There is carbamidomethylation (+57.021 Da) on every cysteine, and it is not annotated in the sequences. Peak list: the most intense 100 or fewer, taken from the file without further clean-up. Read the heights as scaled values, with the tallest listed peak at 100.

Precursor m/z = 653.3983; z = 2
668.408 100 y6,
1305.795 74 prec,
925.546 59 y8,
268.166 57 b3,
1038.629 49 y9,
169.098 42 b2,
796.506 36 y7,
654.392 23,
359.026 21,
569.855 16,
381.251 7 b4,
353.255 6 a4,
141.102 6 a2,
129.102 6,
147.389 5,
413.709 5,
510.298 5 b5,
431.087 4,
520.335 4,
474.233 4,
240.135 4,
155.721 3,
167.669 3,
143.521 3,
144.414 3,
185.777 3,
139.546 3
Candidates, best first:
1. PAVIEKPVVTPR (confidence 90%)
Modifications: none
Chemical formula: C60H104N16O16
Intensity explained: 80%
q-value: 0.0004
From protein: Uncharacterized protein LOC113507590 (LOC113507590, A0A7E5WZC1)
Location: 238-249
Taxon: Trichoplusia ni
Neutral mass: 1304.782 Da

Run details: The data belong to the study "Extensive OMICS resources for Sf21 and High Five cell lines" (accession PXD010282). Organisms in this study: Spodoptera frugiperda and Trichoplusia ni. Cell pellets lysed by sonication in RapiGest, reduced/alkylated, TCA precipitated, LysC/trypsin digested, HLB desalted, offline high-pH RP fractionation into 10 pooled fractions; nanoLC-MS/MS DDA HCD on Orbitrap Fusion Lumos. Conditions of this sample: strain: High Five; material: cells; extract: tryptic peptides, high pH reversed-phase prefractionated; method: MaxQuant Andromeda peak list, HCD FTMS. Protein cleavage by trypsin. The software merged each recognised isotope cluster into one peak at charge 1.